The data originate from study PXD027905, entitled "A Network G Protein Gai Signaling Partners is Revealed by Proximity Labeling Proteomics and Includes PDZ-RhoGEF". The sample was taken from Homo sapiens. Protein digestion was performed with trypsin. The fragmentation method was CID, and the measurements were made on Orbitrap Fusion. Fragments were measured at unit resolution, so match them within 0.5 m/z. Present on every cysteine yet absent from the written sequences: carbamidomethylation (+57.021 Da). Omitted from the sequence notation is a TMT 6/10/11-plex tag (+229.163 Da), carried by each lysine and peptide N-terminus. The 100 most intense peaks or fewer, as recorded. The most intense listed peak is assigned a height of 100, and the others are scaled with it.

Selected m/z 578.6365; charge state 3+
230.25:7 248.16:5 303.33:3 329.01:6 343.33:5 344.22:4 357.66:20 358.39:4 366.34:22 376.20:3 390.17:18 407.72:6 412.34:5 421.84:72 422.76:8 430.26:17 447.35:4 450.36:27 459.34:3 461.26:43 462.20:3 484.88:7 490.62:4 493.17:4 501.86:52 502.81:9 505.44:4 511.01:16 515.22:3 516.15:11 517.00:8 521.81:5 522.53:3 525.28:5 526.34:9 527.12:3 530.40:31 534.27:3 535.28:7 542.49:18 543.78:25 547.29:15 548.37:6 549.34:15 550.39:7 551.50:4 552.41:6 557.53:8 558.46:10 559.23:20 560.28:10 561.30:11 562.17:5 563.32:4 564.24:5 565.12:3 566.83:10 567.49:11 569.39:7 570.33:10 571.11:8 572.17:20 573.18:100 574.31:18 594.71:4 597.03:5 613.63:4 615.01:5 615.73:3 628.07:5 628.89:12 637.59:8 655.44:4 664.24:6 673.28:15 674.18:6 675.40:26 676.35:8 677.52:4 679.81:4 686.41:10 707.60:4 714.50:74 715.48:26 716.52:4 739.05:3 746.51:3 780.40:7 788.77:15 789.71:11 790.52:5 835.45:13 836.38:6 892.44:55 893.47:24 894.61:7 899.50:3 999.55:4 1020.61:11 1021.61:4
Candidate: LSFHQGCTIASQR
Reliability: 99%
Theoretical neutral mass: 1732.8882 Da; Mass error: -0.3 ppm; Cleavages seen: 10 of 12; Organism: Homo sapiens; Residues the ladder does not order: F3-H4, S11-Q12
What each peak is: b1 = 343.33, b4^2+ = 357.66, y3 = 390.17, b5^2+ = 421.84, b2 = 430.26, b6^2+ = 450.36, y4 = 461.26, y4 13C = 462.20, y9-H2O^2+ = 501.86, y9^2+ = 511.01, b7^2+ = 530.40, a3 = 549.34, y10-H2O^2+ = 570.33, y5 = 574.31, b9^2+ = 637.59, b10^2+ = 673.28, y6 = 675.40, y6 13C = 676.35, a4 = 686.41, b4 = 714.50, b4 13C = 715.48, b12^2+ = 780.40, y7 = 835.45, y7 13C = 836.38, y8 = 892.44, y8 13C = 893.47, b6 = 899.50, y9 = 1020.61, y9 13C = 1021.61